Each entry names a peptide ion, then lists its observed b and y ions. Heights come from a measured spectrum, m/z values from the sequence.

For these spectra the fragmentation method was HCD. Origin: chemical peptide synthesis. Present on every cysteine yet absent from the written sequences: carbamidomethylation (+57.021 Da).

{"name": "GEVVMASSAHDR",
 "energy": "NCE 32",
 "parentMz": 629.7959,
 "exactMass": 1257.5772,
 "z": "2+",
 "peak_list": [[175.119,216,"y1+"],[187.071,367,"b2+"],[286.140,629,"b3+"],[385.208,155,"b4+"],[427.205,40,"y3+"],[437.695,52,"y8++"],[487.230,122,"y9++"],[498.242,33,"y4+"],[585.274,129,"y5+"],[672.306,474,"y6+"],[743.343,778,"y7+"],[761.350,105,"b8+"],[874.384,999,"y8+"],[973.452,377,"y9+"],[1072.520,41,"y10+"]]}

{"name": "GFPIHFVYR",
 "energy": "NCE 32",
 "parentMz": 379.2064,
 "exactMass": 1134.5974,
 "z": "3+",
 "peak_list": [[175.119,729,"y1+"],[205.097,146,"b2+"],[338.182,246,"y2+"],[361.193,942,"y5++"],[417.735,87,"y6++"],[437.251,431,"y3+"],[466.261,49,"y7++"],[584.319,999,"y4+"],[721.378,672,"y5+"],[834.462,110,"y6+"]]}

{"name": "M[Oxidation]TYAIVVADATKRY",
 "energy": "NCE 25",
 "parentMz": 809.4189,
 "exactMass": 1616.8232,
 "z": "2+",
 "peak_list": [[182.081,11,"y1+"],[249.090,462,"b2+"],[338.182,87,"y2+"],[412.154,372,"b3+"],[462.251,13,"y8++"],[466.277,46,"y3+"],[483.191,605,"b4+"],[511.785,22,"y9++"],[567.325,79,"y4+"],[596.275,369,"b5+"],[603.846,59,"y11++"],[638.362,261,"y5+"],[685.377,300,"y12++"],[695.343,244,"b6+"],[718.882,178,"b13++"],[735.901,29,"y13++"],[753.389,249,"y6+"],[794.412,111,"b7+"],[824.426,633,"y7+"],[865.449,35,"b8+"],[923.495,826,"y8+"],[980.476,31,"b9+"],[1022.563,999,"y9+"],[1135.647,501,"y10+"],[1206.684,373,"y11+"],[1369.747,146,"y12+"]]}

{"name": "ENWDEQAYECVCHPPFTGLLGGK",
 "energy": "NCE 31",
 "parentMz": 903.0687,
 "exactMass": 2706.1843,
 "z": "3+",
 "peak_list": [[147.113,164,"y1+"],[204.134,248,"y2+"],[244.093,414,"b2+"],[244.166,46,"y5++"],[261.156,359,"y3+"],[374.240,154,"y4+"],[493.787,185,"y10++"],[544.345,97,"y6+"],[545.199,55,"b4+"],[642.332,46,"y12++"],[691.866,73,"y13++"],[771.881,205,"y14++"],[836.403,279,"y15++"],[889.514,146,"y9+"],[917.934,506,"y16++"],[953.453,500,"y17++"],[986.567,999,"y10+"],[1017.482,173,"y18++"],[1082.004,115,"y19++"],[1123.626,107,"y11+"],[1139.517,246,"y20++"],[1283.656,91,"y12+"]]}

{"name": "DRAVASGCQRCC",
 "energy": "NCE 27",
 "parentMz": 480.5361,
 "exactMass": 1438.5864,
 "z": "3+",
 "peak_list": [[179.048,337,"y1+"],[221.624,8,"b4++"],[257.143,39,"b5++"],[272.135,23,"b2+"],[300.659,68,"b6++"],[312.123,64,"y4++"],[329.169,88,"b7++"],[339.079,205,"y2+"],[343.172,89,"b3+"],[392.138,261,"y5++"],[409.185,36,"b8++"],[420.649,144,"y6++"],[442.241,484,"b4+"],[464.165,110,"y7++"],[495.180,580,"y3+"],[499.684,26,"y8++"],[513.278,709,"b5+"],[551.265,477,"b10++"],[600.310,425,"b6+"],[623.239,999,"y4+"],[631.280,364,"b11++"],[657.331,584,"b7+"],[783.269,232,"y5+"],[817.362,93,"b8+"],[840.291,212,"y6+"],[927.323,77,"y7+"],[998.360,14,"y8+"]]}

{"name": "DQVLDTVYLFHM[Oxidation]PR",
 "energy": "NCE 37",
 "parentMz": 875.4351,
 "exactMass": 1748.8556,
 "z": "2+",
 "peak_list": [[175.119,46,"y1+"],[244.093,999,"b2+"],[272.172,98,"y2+"],[343.161,271,"b3+"],[419.207,42,"y3+"],[456.245,34,"b4+"],[490.245,19,"y7++"],[556.266,53,"y4+"],[571.272,10,"b5+"],[647.816,6,"y10++"],[672.320,14,"b6+"],[703.334,68,"y5+"],[771.388,7,"b7+"],[816.419,42,"y6+"],[979.482,79,"y7+"],[1047.536,5,"b9+"],[1078.550,26,"y8+"],[1179.598,24,"y9+"],[1294.625,28,"y10+"],[1407.709,20,"y11+"]]}

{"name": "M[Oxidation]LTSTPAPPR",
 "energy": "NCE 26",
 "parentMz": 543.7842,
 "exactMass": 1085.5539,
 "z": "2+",
 "peak_list": [[175.119,10,"y1+"],[261.127,599,"b2+"],[269.161,39,"y5++"],[272.172,24,"y2+"],[319.685,11,"y6++"],[362.174,292,"b3+"],[369.224,230,"y3+"],[413.725,2,"y8++"],[440.262,26,"y4+"],[449.206,37,"b4+"],[537.314,999,"y5+"],[550.254,76,"b5+"],[638.362,188,"y6+"],[647.307,2,"b6+"],[718.344,37,"b7+"],[725.394,477,"y7+"],[815.397,2,"b8+"],[826.442,771,"y8+"],[939.526,49,"y9+"]]}